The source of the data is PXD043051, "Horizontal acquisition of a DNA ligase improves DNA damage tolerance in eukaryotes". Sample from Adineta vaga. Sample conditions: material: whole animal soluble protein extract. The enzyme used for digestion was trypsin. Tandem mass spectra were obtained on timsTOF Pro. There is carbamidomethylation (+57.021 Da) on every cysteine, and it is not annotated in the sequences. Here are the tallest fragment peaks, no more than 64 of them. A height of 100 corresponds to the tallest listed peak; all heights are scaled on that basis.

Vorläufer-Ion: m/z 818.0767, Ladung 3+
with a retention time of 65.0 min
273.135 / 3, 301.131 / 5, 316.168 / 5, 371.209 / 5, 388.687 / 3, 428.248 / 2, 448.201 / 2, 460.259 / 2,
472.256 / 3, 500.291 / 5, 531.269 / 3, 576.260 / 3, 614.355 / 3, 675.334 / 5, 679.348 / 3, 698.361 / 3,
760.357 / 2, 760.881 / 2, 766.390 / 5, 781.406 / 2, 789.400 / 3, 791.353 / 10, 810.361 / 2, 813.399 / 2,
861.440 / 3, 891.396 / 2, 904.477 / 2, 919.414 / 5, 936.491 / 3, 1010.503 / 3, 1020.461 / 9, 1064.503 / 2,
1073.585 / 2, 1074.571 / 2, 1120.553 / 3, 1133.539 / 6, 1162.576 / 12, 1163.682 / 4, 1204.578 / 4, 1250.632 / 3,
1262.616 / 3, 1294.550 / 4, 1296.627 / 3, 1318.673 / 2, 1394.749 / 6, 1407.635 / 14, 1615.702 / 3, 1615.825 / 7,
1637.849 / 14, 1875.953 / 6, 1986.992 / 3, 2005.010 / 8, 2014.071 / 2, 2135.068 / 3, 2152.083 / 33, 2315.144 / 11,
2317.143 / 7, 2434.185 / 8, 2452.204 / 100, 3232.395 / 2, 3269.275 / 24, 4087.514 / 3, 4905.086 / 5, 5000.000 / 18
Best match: HYFQNTQAIVYVIDANDRER
Reliability: confident
Elemental formula: C108H162N32O34; Calculated monoisotopic mass: 2451.1931 Da; Mass error: +6.2 ppm; Bond coverage: 11 of 19; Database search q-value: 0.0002; Precursor neutral mass: 2451.208 Da; Stretches of unproven order: N5-T6, A8-I9, Y11-I13, A15-D17, R18-R20
Assignments:
- 273.135: a(2)
- 301.131: b(2)
- 448.201: b(3)
- 460.259: y(3)
- 576.260: b(4)
- 675.334: y(11)++
- 760.357: y(6)
- 789.400: b(13)++
- 791.353: b(6)
- 919.414: b(7)
- 1250.632: y(10)
- 1986.992: y(17)-H2O
- 2005.010: y(17)
- 2135.068: y(18)-NH3
- 2152.083: y(18)
- 2315.144: y(19)
- 2452.204: precursor